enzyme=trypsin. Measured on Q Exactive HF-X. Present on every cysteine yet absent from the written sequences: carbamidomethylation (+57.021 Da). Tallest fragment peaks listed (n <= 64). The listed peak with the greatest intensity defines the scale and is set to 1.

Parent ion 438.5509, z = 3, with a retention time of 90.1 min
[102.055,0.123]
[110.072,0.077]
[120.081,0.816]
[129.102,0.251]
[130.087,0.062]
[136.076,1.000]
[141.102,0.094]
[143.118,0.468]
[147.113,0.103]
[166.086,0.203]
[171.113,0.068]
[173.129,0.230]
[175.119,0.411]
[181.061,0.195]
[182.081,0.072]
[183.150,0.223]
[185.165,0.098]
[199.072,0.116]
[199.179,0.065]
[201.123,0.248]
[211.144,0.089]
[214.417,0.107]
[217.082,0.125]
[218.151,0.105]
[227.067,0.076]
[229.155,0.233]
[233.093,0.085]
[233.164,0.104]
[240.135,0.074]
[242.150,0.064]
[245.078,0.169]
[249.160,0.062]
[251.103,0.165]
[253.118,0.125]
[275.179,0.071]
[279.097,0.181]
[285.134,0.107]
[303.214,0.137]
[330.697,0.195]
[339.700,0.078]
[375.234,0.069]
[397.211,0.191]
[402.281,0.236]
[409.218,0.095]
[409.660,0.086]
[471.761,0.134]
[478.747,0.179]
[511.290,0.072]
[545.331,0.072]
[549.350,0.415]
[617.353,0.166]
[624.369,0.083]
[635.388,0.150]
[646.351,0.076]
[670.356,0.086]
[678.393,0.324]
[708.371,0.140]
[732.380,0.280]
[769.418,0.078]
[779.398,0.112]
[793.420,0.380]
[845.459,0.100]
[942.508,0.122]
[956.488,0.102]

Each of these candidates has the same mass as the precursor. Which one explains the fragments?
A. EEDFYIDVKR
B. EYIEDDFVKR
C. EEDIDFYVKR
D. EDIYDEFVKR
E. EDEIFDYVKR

Answer: D, EDIYDEFVKR. Matched b and y ions: 3 for A, 6 for B, 3 for C, 12 for D and 4 for E.

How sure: secure, 99%
Assigned peaks:
102.055 → a1
120.081 → imm(F)
136.076 → imm(Y)
175.119 → y1
217.082 → a2
227.067 → b2-H2O
245.078 → b2
251.103 → internal-YD-CO
275.179 → y4++
279.097 → internal-YD
303.214 → y2
330.697 → y5-H2O++
339.700 → y5++
397.211 → y6++
402.281 → y3
478.747 → y7++
549.350 → y4
678.393 → y5
793.420 → y6
956.488 → y7